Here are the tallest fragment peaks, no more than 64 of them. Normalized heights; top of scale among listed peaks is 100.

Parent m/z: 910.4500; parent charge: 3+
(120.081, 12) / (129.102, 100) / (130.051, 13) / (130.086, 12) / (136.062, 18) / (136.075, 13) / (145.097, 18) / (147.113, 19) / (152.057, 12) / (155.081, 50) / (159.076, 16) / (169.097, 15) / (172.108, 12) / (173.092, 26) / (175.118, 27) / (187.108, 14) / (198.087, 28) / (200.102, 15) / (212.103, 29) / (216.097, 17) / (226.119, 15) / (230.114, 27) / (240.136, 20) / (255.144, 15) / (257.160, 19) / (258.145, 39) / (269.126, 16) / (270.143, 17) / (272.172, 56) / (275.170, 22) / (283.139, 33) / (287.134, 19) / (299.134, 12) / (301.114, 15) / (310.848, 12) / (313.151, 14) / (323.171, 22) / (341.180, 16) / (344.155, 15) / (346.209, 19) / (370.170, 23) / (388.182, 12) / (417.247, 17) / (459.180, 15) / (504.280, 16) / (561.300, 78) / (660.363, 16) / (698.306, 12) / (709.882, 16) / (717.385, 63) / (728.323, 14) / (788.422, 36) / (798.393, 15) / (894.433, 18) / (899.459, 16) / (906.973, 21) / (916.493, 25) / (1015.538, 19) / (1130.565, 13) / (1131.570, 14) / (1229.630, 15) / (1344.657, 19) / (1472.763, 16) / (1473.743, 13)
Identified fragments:
129.102 y1-H2O
130.086 y1-NH3
145.097 a2
147.113 y1
155.081 b2-H2O
159.076 int(SA)
169.097 int(PA)
172.108 int(QA-CO)
173.092 b2
198.087 int(QS-H2O)
200.102 int(QA)
212.103 int(TQ-H2O)
216.097 int(QS)
230.114 int(TQ)
257.160 y2-H2O
258.145 y2-NH3
270.143 int(PAT)
275.170 y2
283.139 b3-H2O
287.134 int(QSA)
301.114 int(GQD)
341.180 int(PATA)
344.155 int(TGGQ)
346.209 y3
370.170 b4-H2O
388.182 b4
417.247 y4
504.280 y5
561.300 y6
660.363 y7
717.385 y8
788.422 y9
899.459 y10-NH3
906.973 y19^2
916.493 y10
1015.538 y11
1130.565 y12
1131.570 y12+i
1229.630 y13
1344.657 y14
1472.763 y15
Sequences that fit:
1. ATQSATGGQDPATAKDVDVQAGVGSAAQK | 0.99
Calculated mass: 2728.3264 Da
Error: +0.7 ppm
Explained intensity: 72%
Bonds covered: 18 of 28
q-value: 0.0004
Termini: one end was not made by the enzyme
Stretches of unproven order: A1-T2, Q3-S4, A5-D10, P11-A14

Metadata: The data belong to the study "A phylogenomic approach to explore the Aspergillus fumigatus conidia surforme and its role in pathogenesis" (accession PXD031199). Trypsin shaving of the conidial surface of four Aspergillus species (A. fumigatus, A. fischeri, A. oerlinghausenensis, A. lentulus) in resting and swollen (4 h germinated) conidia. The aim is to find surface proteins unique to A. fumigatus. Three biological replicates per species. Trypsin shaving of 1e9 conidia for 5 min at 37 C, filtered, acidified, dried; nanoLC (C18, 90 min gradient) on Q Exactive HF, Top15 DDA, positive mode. Conditions of this sample: material: conidial surface peptides (trypsin shaving); medium: potato dextrose agar. Digestion was done with trypsin. Data were collected on Q Exactive HF.